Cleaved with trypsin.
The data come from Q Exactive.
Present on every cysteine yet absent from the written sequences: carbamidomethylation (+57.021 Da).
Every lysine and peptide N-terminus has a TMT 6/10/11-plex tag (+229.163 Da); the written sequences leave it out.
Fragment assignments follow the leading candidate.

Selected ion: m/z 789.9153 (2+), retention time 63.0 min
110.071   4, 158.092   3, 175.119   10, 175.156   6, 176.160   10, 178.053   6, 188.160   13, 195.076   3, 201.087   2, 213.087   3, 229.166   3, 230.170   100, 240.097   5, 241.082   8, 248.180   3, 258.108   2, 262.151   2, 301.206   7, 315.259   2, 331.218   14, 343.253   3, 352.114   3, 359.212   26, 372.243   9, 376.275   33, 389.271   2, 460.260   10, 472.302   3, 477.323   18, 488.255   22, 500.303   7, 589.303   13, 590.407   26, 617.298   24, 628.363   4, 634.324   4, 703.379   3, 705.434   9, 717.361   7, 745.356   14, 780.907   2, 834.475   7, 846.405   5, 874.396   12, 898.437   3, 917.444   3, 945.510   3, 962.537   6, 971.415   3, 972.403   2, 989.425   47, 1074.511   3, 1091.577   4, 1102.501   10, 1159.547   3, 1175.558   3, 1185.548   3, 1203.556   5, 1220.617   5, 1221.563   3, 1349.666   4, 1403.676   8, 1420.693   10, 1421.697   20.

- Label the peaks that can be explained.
  376.275 y1 +K, 477.323 y2 +T, 590.407 y3 +L, 705.434 y4 +D, 834.475 y5 +E, 962.537 y6 +Q, 1091.577 y7 +E, 1220.617 y8 +E, 359.212 b1 +E, 488.255 b2 +E, 617.298 b3 +E, 745.356 b4 +Q, 874.396 b5 +E, 989.425 b6 +D, 1102.501 b7 +L, 1203.556 b8 +T, 945.510 y6-NH3, 971.415 b6-H2O, 972.403 b6-NH3, 1185.548 b8-H2O, 331.218 a1, 460.260 a2, 589.303 a3, 717.361 a4, 846.405 a5, 1074.511 a7, 1175.558 a8, 780.907 precursor-H2O++, 240.097 internal EQ-H2O, 258.108 internal EQ, 230.170 cleaved tag

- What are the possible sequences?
  EEEQEDLTK
Confidence: very strong

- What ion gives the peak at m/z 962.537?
  m/z 962.537 is labelled y6, which refers to the last 6 residues (QEDLTK), charge 1+.

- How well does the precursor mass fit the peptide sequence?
  The theoretical value, m/z 789.9168, yields a relative error of -1.9 ppm.

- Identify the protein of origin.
  SWI/SNF complex subunit SMARCC2 (SMARCC2, Q8TAQ2), residues 333 to 341.